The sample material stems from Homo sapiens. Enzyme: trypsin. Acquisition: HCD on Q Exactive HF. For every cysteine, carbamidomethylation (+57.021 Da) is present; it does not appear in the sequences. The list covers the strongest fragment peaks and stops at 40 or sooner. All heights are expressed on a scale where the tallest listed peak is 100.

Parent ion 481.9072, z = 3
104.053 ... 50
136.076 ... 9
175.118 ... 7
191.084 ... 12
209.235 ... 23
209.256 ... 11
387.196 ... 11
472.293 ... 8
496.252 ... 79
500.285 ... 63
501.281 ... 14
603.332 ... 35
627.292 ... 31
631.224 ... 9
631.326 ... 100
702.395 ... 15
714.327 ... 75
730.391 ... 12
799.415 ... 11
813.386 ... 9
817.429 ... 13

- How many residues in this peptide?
  Its length is 12 residues.

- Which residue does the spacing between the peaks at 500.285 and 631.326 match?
  For a gap of 131.041, the match is methionine (M), with residue mass 131.040.

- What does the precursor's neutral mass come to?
  The calculation (m/z − 1.00728) × 3 returns 1442.700 Da.

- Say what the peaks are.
  y1 175.118
y4 496.252
y5 627.292
y6 714.327
y7 813.386
b3 387.196
b4 500.285
b5 631.326
b6 730.391
b7 817.429
b7-H2O 799.415
a5 603.332
a6 702.395
imm. M 104.053
imm. Y 136.076

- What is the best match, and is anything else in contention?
  RTELMVSMGYTR (confidence 99%)

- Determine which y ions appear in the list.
  y1, y4, y5, y6 and y7.

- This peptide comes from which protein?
  Serine/threonine-protein kinase MARK2 (MARK2, Q7KZI7), residues 328 to 339.

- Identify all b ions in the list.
  b3, b4, b5, b6 and b7.